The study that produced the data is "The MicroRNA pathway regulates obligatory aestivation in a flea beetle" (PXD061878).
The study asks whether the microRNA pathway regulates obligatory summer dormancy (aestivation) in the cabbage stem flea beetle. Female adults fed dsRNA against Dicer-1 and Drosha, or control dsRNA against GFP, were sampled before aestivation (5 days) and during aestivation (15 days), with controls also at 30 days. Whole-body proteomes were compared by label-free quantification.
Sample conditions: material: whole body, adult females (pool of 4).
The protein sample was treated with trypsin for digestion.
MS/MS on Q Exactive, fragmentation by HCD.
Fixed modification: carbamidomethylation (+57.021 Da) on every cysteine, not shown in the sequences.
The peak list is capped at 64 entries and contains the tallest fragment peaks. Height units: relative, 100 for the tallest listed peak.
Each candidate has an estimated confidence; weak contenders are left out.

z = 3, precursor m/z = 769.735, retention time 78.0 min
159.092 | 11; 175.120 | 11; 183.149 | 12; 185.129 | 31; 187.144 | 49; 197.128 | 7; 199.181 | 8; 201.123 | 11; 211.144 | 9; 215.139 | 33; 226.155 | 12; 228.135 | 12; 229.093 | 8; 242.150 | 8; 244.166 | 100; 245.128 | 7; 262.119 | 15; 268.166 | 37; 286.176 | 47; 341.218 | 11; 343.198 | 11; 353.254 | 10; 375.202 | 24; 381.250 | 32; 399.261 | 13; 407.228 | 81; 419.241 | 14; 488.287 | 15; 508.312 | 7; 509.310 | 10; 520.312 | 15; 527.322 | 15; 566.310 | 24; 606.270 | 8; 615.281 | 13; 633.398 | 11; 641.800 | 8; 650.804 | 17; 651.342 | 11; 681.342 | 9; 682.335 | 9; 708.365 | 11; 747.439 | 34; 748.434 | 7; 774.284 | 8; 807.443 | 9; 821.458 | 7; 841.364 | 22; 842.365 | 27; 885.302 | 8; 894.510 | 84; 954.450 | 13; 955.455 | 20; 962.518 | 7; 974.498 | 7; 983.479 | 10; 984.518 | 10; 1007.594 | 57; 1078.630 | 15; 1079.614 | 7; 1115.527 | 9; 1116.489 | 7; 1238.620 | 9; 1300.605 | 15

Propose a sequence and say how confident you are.
ALTIQSEEENNALFNLLYPK [99%]

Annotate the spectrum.
244.166 y2, 407.228 y3, 520.312 y4, 633.398 y5, 747.439 y6, 894.510 y7, 1007.594 y8, 1078.630 y9, 708.365 y18+++, 185.129 b2, 286.176 b3, 399.261 b4, 527.322 b5, 1115.527 b10, 1300.605 b12, 226.155 y2-H2O, 268.166 b3-H2O, 381.250 b4-H2O, 509.310 b5-H2O, 187.144 internal LT-CO, 197.128 internal LT-H2O, 215.139 internal LT, 228.135 internal NL, 229.093 internal NN, 242.150 internal IQ, 262.119 internal FN, 341.218 internal NLL, 343.198 internal TIQ, 375.202 internal LFN, 488.287 internal LFNL